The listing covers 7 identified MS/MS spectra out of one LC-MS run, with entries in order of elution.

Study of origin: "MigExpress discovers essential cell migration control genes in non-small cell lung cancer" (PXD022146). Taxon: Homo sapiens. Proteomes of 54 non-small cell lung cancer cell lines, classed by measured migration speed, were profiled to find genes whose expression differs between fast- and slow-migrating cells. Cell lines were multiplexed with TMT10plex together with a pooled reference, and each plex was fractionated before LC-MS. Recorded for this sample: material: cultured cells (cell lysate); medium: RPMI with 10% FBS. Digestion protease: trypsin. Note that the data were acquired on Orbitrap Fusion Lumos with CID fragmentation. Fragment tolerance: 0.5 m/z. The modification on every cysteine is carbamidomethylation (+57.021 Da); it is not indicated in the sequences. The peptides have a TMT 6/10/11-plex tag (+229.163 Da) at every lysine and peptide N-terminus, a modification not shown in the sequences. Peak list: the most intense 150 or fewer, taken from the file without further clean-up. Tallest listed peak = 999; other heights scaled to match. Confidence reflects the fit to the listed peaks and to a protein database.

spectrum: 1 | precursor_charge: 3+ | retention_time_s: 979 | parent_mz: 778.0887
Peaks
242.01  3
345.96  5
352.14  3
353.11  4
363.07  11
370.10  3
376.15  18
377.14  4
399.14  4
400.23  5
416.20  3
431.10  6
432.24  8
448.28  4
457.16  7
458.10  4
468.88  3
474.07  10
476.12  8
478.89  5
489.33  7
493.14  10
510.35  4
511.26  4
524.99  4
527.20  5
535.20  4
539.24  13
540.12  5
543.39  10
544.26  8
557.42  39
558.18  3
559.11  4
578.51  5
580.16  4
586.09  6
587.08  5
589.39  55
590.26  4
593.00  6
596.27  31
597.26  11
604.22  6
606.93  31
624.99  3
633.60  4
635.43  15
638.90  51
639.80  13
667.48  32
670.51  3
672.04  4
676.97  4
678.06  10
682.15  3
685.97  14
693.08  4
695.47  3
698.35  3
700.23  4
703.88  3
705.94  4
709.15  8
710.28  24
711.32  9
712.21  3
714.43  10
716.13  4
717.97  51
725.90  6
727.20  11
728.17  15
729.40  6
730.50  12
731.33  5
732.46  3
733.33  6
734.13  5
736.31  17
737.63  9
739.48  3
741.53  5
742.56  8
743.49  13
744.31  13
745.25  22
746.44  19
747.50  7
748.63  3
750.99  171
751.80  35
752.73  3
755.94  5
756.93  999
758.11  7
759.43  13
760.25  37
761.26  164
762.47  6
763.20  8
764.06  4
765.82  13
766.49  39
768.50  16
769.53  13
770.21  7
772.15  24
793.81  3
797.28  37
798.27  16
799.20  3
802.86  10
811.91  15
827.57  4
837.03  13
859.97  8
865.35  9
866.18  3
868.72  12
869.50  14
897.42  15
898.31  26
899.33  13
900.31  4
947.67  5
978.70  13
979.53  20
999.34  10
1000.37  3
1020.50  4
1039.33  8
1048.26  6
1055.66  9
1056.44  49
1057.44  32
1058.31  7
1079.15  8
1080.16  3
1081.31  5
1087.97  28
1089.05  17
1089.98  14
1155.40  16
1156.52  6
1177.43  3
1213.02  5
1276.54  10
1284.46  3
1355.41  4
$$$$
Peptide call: M[Oxidation]KENAEVGTTSNGYK (prob. 0.99)
Mods: oxidation on M1
Explained intensity: 16%
Protein match: Desmocollin-2 (DSC2, Q02487)
Observed mass: 2331.244 Da
Assignments:
- 589.39: b6^2+
- 596.27: y3
- 597.26: y3 isotope
- 638.90: b7^2+
- 667.48: b8^2+
- 710.28: y4
- 711.32: y4 isotope
- 717.97: b9^2+
- 772.15: parent-H2O^3+
- 797.28: y5
- 798.27: y5 isotope
- 898.31: y6
- 899.33: y6 isotope
- 1056.44: y8
- 1057.44: y8 isotope

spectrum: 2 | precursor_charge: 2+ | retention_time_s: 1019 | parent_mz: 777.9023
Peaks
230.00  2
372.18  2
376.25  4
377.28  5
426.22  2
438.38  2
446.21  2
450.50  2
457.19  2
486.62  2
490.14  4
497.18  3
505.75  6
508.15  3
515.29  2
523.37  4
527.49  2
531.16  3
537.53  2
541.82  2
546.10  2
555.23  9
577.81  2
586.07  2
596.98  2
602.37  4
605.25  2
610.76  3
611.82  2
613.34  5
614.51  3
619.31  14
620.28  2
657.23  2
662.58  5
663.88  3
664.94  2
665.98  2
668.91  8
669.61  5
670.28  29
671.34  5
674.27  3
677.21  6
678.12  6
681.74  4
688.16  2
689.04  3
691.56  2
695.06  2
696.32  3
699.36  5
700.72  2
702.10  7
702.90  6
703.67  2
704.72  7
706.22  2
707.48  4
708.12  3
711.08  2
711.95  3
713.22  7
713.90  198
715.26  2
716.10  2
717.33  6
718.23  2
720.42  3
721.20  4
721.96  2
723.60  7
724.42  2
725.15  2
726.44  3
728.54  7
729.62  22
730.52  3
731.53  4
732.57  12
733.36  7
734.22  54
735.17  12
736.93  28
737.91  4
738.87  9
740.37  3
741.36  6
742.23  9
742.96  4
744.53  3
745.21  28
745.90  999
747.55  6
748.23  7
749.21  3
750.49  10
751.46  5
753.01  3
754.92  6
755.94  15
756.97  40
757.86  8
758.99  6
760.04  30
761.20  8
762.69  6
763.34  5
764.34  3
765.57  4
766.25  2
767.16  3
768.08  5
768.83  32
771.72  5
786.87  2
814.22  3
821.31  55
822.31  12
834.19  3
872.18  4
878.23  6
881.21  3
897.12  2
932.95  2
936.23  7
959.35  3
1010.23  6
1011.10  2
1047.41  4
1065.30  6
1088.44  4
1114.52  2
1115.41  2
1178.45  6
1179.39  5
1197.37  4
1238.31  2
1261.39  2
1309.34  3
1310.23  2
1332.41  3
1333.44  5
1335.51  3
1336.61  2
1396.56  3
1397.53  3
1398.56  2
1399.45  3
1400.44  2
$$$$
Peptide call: M[Oxidation]IEDSGPGM[Oxidation]K (prob. 0.90)
Mods: oxidation on M1 and oxidation on M9
Explained intensity: 2%
Protein match: Vacuolar protein sorting-associated protein 45 (VPS45, Q9NRW7)
Observed mass: 1553.790 Da
Assignments:
- 768.83: parent-H2O^2+

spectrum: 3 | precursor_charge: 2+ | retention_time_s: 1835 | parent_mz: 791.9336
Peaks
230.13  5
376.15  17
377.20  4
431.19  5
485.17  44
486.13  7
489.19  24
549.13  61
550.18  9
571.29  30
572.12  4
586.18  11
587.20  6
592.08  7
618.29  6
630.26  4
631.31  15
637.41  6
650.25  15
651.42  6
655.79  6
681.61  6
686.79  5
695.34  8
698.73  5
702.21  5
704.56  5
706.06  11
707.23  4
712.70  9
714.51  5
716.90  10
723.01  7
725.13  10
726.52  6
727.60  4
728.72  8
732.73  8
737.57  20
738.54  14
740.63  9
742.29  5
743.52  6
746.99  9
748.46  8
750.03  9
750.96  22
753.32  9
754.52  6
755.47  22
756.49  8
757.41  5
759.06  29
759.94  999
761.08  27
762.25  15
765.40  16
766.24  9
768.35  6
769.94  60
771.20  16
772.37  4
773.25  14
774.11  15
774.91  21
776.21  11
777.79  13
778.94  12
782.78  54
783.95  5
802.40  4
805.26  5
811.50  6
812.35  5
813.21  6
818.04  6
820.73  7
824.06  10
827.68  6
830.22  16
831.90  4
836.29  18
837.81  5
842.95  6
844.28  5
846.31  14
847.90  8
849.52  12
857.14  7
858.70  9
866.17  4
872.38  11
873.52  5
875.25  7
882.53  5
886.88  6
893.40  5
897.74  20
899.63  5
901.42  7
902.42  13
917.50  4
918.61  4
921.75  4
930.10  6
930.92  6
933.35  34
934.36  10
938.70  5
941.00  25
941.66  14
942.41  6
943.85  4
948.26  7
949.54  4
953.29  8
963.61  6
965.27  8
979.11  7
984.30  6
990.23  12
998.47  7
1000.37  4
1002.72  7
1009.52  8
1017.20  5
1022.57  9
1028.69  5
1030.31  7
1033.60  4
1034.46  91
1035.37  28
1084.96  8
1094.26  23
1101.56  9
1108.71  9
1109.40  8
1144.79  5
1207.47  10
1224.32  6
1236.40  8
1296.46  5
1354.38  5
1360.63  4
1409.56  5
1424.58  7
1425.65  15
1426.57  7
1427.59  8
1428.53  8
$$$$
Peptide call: GM[Oxidation]DTPAFELK (prob. 0.90)
Mods: oxidation on M2
Explained intensity: 13%
Protein match: Histidine--tRNA ligase, mitochondrial (HARS2, P49590)
Observed mass: 1581.853 Da
Assignments:
- 489.19: y2
- 549.13: b3
- 550.18: b3 isotope
- 782.78: parent-H2O^2+
- 933.35: y6
- 934.36: y6 isotope
- 1034.46: y7
- 1035.37: y7 isotope
- 1094.26: b8

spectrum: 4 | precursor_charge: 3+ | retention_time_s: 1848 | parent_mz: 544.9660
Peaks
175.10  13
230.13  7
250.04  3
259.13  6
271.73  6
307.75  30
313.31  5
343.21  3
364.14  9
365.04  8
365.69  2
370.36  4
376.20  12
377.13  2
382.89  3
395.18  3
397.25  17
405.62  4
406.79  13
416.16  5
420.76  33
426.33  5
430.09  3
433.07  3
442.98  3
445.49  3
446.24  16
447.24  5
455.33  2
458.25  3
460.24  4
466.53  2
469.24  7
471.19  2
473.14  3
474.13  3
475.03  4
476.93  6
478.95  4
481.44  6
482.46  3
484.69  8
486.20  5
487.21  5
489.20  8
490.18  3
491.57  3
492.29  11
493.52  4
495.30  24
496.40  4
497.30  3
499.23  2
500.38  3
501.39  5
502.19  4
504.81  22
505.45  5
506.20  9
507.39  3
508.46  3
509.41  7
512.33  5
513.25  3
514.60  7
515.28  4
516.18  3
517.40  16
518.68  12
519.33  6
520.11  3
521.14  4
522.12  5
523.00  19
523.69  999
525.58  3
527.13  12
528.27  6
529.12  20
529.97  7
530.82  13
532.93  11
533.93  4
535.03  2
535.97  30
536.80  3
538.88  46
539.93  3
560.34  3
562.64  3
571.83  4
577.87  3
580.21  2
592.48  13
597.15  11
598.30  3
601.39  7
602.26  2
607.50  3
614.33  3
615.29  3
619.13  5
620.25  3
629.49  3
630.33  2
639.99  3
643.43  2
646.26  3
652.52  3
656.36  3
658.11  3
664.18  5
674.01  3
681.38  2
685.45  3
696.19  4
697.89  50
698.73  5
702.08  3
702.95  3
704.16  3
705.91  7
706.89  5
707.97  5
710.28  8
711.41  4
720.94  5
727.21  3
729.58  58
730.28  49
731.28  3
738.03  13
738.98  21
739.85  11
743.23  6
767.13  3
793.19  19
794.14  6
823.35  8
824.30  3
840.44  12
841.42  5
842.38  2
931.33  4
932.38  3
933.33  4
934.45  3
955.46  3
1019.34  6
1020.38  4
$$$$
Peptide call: IRDLLPVM[Oxidation]CDR (prob. 0.90)
Mods: oxidation on M8
Explained intensity: 7%
Protein match: Ubiquitin carboxyl-terminal hydrolase 7 (USP7, Q93009)
Observed mass: 1631.876 Da
Assignments:
- 307.75: b3^2+
- 420.76: b5^2+
- 538.88: parent-H2O^3+
- 730.28: b10^2+

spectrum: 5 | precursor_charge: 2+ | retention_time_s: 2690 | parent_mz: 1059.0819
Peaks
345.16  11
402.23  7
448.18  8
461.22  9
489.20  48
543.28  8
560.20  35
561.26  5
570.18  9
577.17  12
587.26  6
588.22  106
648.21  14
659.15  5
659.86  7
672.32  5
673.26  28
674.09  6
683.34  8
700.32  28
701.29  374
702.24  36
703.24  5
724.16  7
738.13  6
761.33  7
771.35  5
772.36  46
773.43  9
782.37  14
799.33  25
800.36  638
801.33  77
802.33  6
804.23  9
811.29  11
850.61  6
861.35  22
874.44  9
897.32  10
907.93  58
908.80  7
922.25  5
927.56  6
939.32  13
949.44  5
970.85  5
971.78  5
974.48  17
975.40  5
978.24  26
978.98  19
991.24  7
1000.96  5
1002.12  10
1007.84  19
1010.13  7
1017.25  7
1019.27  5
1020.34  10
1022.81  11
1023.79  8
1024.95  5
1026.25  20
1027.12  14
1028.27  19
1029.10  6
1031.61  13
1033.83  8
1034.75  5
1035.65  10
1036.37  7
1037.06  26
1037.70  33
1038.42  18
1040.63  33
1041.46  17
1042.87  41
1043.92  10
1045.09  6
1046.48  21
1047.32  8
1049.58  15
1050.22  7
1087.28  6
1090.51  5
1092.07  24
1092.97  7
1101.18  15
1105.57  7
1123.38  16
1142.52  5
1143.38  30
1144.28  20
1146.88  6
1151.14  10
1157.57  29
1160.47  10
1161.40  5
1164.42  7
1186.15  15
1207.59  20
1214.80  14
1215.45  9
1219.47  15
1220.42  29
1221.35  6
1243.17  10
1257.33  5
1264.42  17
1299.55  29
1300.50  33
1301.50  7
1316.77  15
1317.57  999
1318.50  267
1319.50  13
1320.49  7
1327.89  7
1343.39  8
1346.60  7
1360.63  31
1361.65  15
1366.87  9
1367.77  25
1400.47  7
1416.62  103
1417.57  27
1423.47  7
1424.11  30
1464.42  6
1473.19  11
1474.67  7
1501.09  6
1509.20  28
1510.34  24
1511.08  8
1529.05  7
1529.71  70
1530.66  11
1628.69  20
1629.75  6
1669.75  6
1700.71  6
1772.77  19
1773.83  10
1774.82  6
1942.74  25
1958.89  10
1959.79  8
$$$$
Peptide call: DGSVLVPPALQSYLGTDR (prob. 0.99)
Mods: only the fixed ones
Explained intensity: 65%
Protein match: Serine--tRNA ligase, mitochondrial (SARS2, Q9NP81)
Observed mass: 2116.149 Da
Assignments:
- 489.20: b3
- 560.20: a4
- 588.22: b4
- 673.26: a5
- 701.29: b5
- 702.24: b5 isotope
- 772.36: a6
- 800.36: b6
- 801.33: b6 isotope
- 1220.42: y11
- 1221.35: y11 isotope
- 1299.55: y12-H2O
- 1300.50: y12-NH3
- 1301.50: y12-NH3 isotope
- 1317.57: y12
- 1318.50: y12 isotope
- 1416.62: y13
- 1417.57: y13 isotope
- 1529.71: y14
- 1530.66: y14 isotope

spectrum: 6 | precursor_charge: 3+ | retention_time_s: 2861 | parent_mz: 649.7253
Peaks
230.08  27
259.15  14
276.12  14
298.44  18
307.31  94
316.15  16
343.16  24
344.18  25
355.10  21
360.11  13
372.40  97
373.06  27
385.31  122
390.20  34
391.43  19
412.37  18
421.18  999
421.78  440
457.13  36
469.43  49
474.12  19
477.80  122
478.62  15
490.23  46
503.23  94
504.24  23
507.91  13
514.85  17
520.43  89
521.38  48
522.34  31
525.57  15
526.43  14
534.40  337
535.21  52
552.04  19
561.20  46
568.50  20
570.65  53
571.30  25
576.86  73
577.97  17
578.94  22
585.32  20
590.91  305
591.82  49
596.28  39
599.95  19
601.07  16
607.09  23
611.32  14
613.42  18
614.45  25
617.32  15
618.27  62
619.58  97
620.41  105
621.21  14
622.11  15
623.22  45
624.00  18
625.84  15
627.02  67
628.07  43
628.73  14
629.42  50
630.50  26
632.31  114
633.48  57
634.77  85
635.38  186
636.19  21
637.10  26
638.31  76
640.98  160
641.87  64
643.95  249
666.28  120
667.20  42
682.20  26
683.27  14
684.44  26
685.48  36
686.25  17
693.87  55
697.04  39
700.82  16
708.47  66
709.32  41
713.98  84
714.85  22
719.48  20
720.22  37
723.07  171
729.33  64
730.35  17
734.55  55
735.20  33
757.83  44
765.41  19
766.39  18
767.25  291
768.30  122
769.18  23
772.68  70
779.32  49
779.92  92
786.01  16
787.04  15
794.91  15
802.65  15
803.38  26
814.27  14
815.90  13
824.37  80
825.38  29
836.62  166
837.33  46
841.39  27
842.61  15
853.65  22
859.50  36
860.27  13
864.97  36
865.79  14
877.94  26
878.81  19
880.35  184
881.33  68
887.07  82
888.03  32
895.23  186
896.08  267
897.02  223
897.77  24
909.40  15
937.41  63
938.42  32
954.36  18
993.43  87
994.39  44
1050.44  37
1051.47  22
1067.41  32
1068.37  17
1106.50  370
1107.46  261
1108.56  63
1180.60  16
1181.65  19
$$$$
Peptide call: INRLDLLITYLNTR (prob. 0.99)
Mods: only the fixed ones
Explained intensity: 49%
Protein match: Caspase-8 (CASP8, Q14790)
Observed mass: 1946.154 Da
Assignments:
- 307.31: b3^2+
- 343.16: b1
- 373.06: y3-NH3
- 421.18: b5^2+
- 457.13: b2
- 477.80: b6^2+
- 503.23: y4
- 504.24: y4 isotope
- 534.40: b7^2+
- 585.32: a3
- 590.91: b8^2+
- 596.28: b3-NH3
- 632.31: b9-H2O^2+
- 643.95: parent-H2O^3+
- 666.28: y5
- 667.20: y5 isotope
- 713.98: b10-H2O^2+
- 723.07: b10^2+
- 767.25: y6
- 768.30: y6 isotope
- 779.92: b11^2+
- 824.37: b5-NH3
- 825.38: b5-NH3 isotope
- 836.62: b12^2+
- 841.39: b5
- 880.35: y7
- 881.33: y7 isotope
- 887.07: b13^2+
- 937.41: b6-NH3
- 938.42: b6-NH3 isotope
- 993.43: y8
- 994.39: y8 isotope
- 1106.50: y9
- 1107.46: y9 isotope

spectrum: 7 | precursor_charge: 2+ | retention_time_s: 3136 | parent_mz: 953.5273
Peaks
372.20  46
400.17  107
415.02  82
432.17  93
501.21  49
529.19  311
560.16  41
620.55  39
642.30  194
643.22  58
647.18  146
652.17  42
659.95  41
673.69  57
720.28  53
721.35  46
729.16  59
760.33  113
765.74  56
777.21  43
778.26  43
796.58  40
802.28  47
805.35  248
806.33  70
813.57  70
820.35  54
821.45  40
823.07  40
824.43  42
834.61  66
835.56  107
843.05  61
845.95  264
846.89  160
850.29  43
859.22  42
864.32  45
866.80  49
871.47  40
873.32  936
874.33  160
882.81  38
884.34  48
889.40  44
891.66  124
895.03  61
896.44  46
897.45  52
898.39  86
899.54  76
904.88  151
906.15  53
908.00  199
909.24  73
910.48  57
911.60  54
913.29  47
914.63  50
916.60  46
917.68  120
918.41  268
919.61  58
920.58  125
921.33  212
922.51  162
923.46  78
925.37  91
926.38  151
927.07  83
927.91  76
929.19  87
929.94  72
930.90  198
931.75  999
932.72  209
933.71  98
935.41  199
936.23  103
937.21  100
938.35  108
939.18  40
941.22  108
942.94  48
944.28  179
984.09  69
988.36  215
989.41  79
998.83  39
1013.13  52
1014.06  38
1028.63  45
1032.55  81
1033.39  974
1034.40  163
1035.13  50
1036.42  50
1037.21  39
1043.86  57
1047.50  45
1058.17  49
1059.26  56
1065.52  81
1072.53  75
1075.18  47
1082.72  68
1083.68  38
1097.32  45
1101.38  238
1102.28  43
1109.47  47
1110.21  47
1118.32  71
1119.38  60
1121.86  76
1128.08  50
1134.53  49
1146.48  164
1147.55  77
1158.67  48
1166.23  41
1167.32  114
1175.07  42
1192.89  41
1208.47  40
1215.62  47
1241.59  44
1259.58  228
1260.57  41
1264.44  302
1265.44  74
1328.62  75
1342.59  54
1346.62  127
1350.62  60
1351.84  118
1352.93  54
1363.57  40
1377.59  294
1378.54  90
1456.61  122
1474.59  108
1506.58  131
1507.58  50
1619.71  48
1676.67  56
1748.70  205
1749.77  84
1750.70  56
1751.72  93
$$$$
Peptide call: GLELYLDLLSQPCR (prob. 0.99)
Mods: only the fixed ones
Explained intensity: 43%
Protein match: Glutathione S-transferase theta-1 (GSTT1, P30711)
Observed mass: 1905.040 Da
Assignments:
- 372.20: a2
- 400.17: b2
- 415.02: y3-NH3
- 432.17: y3
- 501.21: a3
- 529.19: b3
- 560.16: y4
- 642.30: b4
- 643.22: b4 isotope
- 647.18: y5
- 760.33: y6
- 805.35: b5
- 806.33: b5 isotope
- 873.32: y7
- 874.33: y7 isotope
- 918.41: b6
- 919.61: b6 isotope
- 944.28: parent-H2O^2+
- 988.36: y8
- 989.41: y8 isotope
- 1033.39: b7
- 1034.40: b7 isotope
- 1101.38: y9
- 1102.28: y9 isotope
- 1146.48: b8
- 1147.55: b8 isotope
- 1241.59: b9-H2O
- 1259.58: b9
- 1260.57: b9 isotope
- 1264.44: y10
- 1265.44: y10 isotope
- 1328.62: b10-H2O
- 1346.62: b10
- 1377.59: y11
- 1378.54: y11 isotope
- 1456.61: b11-H2O
- 1474.59: b11
- 1506.58: y12
- 1507.58: y12 isotope
- 1619.71: y13